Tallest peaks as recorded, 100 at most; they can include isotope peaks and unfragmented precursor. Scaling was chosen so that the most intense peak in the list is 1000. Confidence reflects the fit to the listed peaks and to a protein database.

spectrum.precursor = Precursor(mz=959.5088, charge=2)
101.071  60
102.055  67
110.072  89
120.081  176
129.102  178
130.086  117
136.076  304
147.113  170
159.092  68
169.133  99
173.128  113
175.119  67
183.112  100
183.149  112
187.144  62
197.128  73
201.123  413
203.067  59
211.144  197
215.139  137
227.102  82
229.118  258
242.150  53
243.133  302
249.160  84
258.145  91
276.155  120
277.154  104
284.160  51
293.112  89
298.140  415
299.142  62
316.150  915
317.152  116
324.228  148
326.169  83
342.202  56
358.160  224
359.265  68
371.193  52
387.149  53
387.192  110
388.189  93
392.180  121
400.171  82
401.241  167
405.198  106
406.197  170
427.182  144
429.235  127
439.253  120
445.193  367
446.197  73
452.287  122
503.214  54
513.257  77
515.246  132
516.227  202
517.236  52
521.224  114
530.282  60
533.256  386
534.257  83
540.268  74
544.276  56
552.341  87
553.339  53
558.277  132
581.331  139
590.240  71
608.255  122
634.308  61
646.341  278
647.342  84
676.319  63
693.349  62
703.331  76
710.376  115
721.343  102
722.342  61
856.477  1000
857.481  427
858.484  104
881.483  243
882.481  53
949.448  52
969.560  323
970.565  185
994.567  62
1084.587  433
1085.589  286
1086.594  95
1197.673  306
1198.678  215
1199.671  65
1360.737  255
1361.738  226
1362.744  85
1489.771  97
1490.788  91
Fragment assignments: imm Q (101.071); imm E (102.055); y1-H2O (129.102); y1-NH3 (130.086); imm Y (136.076); y1 (147.113); a2 (173.128); b2-H2O (183.112); internal LP-CO (183.149); b2 (201.123); internal SD (203.067); internal LP (211.144); internal LE-CO (215.139); internal DL (229.118); internal IQ (242.150); internal LE (243.133); internal YL-CO (249.160); y2-H2O (258.145); y2 (276.155); internal YL (277.154); internal EY (293.112); b3-H2O (298.140); b3-H2O isotope (299.142); b3 (316.150); b3 isotope (317.152); internal LPL (324.228); internal DLP (326.169); internal LDL (342.202); internal DLE (358.160); internal IQE (371.193); internal QEE (387.149); y3-H2O (387.192); internal LEY-H2O (388.189); internal YLD (392.180); a4 (401.241); y3 (405.198); internal LEY (406.197); b4 (429.235); internal LDLP (439.253); internal SDLE (445.193); internal SDLE isotope (446.197); internal PLIQ (452.287); y4-H2O (515.246); y4-NH3 (516.227); internal DLEY (521.224); a5 (530.282); y4 (533.256); y4 isotope (534.257); b5-H2O (540.268); b5 (558.277); internal PLIQE (581.331); y5 (646.341); y5 isotope (647.342); a6 (693.349); b6-H2O (703.331); internal PLIQEE (710.376); b6 (721.343); b6 isotope (722.342); y7 (856.477); y7 isotope (857.481); y7 2nd isotope (858.484); b8 (949.448); y8 (969.560); y8 isotope (970.565); y9 (1084.587); y9 isotope (1085.589); y9 2nd isotope (1086.594); y10 (1197.673); y10 isotope (1198.678); y10 2nd isotope (1199.671); y11 (1360.737); y11 isotope (1361.738); y11 2nd isotope (1362.744); y12 (1489.771)
Best hit: LSDLEYLDLPLIQEEK (0.99)
Chemical formula: C87H140N18O30
Error: +2.5 ppm
Intensity explained: 86%
Cleavages seen: 13 of 15
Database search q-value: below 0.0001
Organism: Drosophila melanogaster
Neutral mass: 1917.003 Da

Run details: Sample organism: Drosophila melanogaster. Cleavage enzyme: trypsin. The instrument was Q Exactive, and the fragmentation method was HCD.